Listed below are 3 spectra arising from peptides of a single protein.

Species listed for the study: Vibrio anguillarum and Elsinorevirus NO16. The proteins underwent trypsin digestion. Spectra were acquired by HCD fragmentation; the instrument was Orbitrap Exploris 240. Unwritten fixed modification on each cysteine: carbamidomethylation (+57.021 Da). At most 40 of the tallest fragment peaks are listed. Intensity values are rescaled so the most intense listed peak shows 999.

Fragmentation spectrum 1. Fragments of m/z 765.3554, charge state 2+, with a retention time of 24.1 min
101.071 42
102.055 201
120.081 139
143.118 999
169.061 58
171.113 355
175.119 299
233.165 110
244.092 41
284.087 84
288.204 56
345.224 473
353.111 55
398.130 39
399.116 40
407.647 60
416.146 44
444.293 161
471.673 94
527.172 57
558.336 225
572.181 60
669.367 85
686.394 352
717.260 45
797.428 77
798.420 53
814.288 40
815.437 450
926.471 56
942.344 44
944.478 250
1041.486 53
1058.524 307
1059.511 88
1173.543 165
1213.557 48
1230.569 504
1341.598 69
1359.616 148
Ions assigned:
y1: 175.119
y2: 288.204
y3: 345.224
y4: 444.293
y5: 558.336
y6: 686.394
y7: 815.437
y8: 944.478
y9: 1058.524
y10: 1173.543
y11: 1230.569
y12: 1359.616
b2: 171.113
y6-17: 669.367
y7-18: 797.428
y8-18: 926.471
y9-17: 1041.486
y12-18: 1341.598
a2: 143.118
NE internal: 244.092
Q immonium: 101.071
E immonium: 102.055
Leading candidate: GLEGDNEEQNVGIR
Match confidence: 90%
Not ruled out: none in contention

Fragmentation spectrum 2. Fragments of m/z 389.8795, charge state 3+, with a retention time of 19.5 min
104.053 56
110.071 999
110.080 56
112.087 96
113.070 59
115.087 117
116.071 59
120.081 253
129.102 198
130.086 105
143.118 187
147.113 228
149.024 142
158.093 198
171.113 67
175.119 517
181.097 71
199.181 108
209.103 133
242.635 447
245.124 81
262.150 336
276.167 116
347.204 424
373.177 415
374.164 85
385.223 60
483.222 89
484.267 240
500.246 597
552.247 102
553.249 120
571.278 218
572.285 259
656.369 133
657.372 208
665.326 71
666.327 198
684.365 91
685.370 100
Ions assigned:
y1: 175.119
y2: 276.167
y3: 347.204
y4: 484.267
y4^2+: 242.635
b3: 385.223
b4: 500.246
b5: 571.278
b6: 684.365
y1-17: 158.093
b2-17^2+: 120.081
b4-17: 483.222
a6: 656.369
HA internal: 209.103
H immonium: 110.071
R-17 immonium: 112.087
Leading candidate: RVEDALHATR
Match confidence: 99%
Not ruled out: none in contention

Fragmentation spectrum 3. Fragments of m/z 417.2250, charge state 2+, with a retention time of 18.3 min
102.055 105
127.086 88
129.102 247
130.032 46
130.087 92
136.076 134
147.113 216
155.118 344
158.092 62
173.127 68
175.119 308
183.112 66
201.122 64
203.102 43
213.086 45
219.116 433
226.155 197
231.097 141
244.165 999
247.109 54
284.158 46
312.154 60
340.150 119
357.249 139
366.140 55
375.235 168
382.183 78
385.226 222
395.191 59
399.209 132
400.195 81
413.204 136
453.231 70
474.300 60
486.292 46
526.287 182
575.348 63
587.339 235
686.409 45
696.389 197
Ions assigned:
y1: 147.113
y2: 244.165
y3: 357.249
y4: 486.292
y5: 587.339
y6: 686.409
b2: 247.109
y1-18: 129.102
y1-17: 130.087
y2-18: 226.155
b2-64: 183.112
b3-64: 284.158
b4-64: 413.204
b5-64: 526.287
a2: 219.116
parent-64^2+: 385.226
E immonium: 102.055
Leading candidate: M(+15.99)VTELPK
Match confidence: 99%
Not ruled out: none in contention

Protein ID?
Chaperonin GroEL (groL, A0ABD4KMS5, Vibrio anguillarum).

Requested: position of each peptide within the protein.
RVEDALHATR (395-404), GLEGDNEEQNVGIR (428-441), MVTELPK (520-526).

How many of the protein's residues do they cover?
6% (31 of 544 residues).